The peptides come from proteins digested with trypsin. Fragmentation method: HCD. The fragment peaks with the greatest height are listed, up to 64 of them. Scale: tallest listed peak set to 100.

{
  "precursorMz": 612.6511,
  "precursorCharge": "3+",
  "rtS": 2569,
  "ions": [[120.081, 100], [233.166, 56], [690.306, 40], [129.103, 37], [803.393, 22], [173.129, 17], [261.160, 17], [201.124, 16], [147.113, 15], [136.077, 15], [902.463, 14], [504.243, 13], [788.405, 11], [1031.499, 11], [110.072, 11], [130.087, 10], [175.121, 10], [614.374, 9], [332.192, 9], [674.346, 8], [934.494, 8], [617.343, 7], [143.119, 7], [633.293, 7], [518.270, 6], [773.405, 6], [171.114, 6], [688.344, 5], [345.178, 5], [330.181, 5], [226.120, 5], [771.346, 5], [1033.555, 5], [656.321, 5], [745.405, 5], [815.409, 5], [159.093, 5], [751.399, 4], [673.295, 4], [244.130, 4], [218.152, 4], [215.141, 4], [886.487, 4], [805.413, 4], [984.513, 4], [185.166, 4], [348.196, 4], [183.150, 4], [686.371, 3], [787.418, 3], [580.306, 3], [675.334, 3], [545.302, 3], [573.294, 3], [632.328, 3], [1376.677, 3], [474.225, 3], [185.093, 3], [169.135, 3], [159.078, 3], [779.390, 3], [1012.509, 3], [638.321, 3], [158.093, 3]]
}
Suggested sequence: FLSLTDKEVLGEGDNAK
Conf.: confident
PTMs: none | Theoretical neutral mass: 1834.9313 Da | Mass error: +0.1 ppm | Backbone bonds with an ion: 13 of 16 | Order not shown by the fragments: F1-L2, T5-D6, G13-D14
Marked peaks:
120.081 → immonium F
129.103 → y1-H2O
130.087 → y1-NH3
143.119 → int LG-CO
147.113 → y1
171.114 → int LG
201.124 → y2-NH3
215.141 → int LT
218.152 → y2
233.166 → a2
244.130 → int DK
261.160 → b2
330.181 → b3-H2O
332.192 → y3
345.178 → int TDK
348.196 → b3
474.225 → int TDKE
504.243 → y5
580.306 → y11++
633.293 → y6
686.371 → b13-H2O++
688.344 → y13++
690.306 → y7
779.390 → y15-H2O++
788.405 → y15++
803.393 → y8
902.463 → y9
934.494 → b8
1031.499 → y10
1033.555 → b9